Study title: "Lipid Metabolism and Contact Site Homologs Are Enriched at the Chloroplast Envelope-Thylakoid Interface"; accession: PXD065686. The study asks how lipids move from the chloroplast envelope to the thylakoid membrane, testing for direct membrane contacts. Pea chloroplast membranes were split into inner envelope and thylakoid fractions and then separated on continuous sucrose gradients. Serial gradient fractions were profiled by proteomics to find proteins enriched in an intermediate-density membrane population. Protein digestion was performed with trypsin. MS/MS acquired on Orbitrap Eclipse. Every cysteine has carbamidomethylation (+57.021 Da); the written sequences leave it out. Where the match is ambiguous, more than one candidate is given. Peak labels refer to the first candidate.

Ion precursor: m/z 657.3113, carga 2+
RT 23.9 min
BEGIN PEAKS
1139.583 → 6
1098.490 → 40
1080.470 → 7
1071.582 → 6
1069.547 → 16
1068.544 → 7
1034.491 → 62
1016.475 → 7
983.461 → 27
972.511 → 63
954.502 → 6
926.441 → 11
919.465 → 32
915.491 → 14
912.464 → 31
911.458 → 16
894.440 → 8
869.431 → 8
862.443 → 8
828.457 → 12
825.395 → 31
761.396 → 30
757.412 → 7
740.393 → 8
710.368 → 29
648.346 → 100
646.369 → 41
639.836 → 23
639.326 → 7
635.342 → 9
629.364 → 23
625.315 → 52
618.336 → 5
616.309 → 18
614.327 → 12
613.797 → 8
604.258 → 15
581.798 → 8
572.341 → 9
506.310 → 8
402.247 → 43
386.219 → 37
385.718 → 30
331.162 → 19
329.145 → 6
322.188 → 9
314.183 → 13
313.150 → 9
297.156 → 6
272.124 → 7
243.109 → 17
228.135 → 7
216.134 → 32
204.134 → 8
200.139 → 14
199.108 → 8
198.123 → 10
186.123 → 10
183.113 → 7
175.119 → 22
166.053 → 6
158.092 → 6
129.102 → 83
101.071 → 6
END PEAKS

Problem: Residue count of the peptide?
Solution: 12 residues in total.

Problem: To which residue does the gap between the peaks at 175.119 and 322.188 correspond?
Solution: The gap amounts to 147.069; the matching residue is phenylalanine (F) at residue mass 147.068.

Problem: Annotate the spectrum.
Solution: 175.119 -> y(1) +R | 322.188 -> y(2) +F | 506.310 -> y(4) +AI | 710.368 -> y(6) +GM(ox) | 825.395 -> y(7) +N(deam) | 926.441 -> y(8) +T | 983.461 -> y(9) +G | 1098.490 -> y(10) +D | 613.797 -> y(11)++ +K | 216.134 -> b(2) +SK | 331.162 -> b(3) +D | 604.258 -> b(6) +GTN(deam) | 158.092 -> y(1)-NH3 | 646.369 -> y(6)-CH4SO | 761.396 -> y(7)-CH4SO | 862.443 -> y(8)-CH4SO | 919.465 -> y(9)-CH4SO | 1034.491 -> y(10)-CH4SO | 1080.470 -> y(10)-H2O | 581.798 -> y(11)-CH4SO++ | 198.123 -> b(2)-H2O | 199.108 -> b(2)-NH3 | 313.150 -> b(3)-H2O | 625.315 -> p-CH4SO++

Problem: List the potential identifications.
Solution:
  SKDGTN(deam)GM(ox)AIFR (0.99)

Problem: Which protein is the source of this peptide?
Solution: Photosystem II reaction center Psb28 protein (KIW84_061754, A0A9D5A4L6, Pisum sativum), residues 94 to 105.

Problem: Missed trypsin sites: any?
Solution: Total missed: 1 (after K2).